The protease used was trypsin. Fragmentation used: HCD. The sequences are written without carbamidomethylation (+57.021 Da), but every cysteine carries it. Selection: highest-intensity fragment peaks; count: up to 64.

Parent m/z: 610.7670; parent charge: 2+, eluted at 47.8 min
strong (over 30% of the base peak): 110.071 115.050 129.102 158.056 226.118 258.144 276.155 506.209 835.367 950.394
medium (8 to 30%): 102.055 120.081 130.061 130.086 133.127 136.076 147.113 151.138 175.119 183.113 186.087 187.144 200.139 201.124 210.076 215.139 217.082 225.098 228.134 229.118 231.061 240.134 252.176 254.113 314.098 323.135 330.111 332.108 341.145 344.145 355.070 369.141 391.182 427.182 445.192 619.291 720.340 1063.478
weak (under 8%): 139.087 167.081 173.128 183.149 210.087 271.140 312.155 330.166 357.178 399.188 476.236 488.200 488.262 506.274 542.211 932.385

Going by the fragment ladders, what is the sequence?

For precursor m/z 610.7670 and charge 2+: neutral mass 1219.519 Da.

y fragments, read from the C-terminus, starting with one water and one proton (19.018):
y1 147.113: +128.095 = K
y2 276.155: +129.042 = E
y3 391.182: +115.027 = D
y4 506.209: +115.027 = D
y5 619.291: +113.082 = L/I
y6 720.340: +101.049 = T
y7 835.367: +115.027 = D
y8 950.394: +115.027 = D
y9 1063.478: +113.084 = L/I
Gap from the last y ion to MH+: 157.05 = N with the terminal +43.01

The b series is read from the N-terminus and starts from a proton (1.007):
b1 158.056: +157.049 = N with the terminal +43.01
b2 271.140: +113.084 = L/I

Result: (+43.01)-NLDDTIDDEK, 1219.520 Da (calculated). The steps do not tell L from I, so the letters chosen there are not shown by the ladders.

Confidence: confident
Peak assignments: y1 147.113; y2 276.155; y3 391.182; y4 506.209; y5 619.291; y6 720.340; y7 835.367; y8 950.394; y9 1063.478; b1 158.056; b2 271.140; y1-H2O 129.102; y1-NH3 130.086; y2-H2O 258.144; y4-H2O 488.200; y8-H2O 932.385; b2-NH3 254.113; b3-NH3 369.141; a1 130.061; int(TI-CO) 187.144; int(LD-CO) 201.124; int(TI) 215.139; int(DT) 217.082; int(LD) 229.118; int(DD) 231.061; int(DTI-H2O) 312.155; int(DDT-H2O) 314.098; int(DTI) 330.166; int(DDT) 332.108; int(LDD) 344.145; int(LDDT) 445.192; imm E 102.055